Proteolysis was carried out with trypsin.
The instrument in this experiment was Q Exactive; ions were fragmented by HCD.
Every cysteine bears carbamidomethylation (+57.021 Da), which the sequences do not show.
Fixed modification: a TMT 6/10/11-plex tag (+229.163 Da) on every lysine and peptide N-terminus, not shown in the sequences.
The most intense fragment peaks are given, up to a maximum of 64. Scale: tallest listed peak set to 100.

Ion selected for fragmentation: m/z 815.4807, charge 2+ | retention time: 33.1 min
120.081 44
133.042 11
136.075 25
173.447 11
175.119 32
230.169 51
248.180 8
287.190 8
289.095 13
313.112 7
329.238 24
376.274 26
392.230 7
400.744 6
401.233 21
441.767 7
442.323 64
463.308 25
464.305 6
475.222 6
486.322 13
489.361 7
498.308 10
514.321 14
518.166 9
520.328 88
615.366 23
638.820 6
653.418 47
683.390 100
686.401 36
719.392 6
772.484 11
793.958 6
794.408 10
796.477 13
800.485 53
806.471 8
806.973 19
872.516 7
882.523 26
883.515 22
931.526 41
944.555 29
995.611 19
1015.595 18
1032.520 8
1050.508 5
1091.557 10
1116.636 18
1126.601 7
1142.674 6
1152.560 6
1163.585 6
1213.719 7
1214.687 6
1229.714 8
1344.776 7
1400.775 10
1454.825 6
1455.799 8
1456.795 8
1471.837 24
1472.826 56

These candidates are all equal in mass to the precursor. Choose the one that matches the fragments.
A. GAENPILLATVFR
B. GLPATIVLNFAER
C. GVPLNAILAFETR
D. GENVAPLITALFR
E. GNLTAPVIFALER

It's E: GNLTAPVIFALER. The b and y ions that match come to 2 for A, 2 for B, 2 for C, 2 for D and 14 for E.

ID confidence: 99%
Annotation:
175.119,y1
944.555,y8
1015.595,y9
1116.636,y10
1229.714,y11
287.190,b1
401.233,b2
514.321,b3
615.366,b4
686.401,b5
882.523,b7
995.611,b8
1142.674,b9
1213.719,b10
486.322,a3
806.471,p-H2O++
806.973,p-NH3++
120.081,imm(F)
230.169,cleaved tag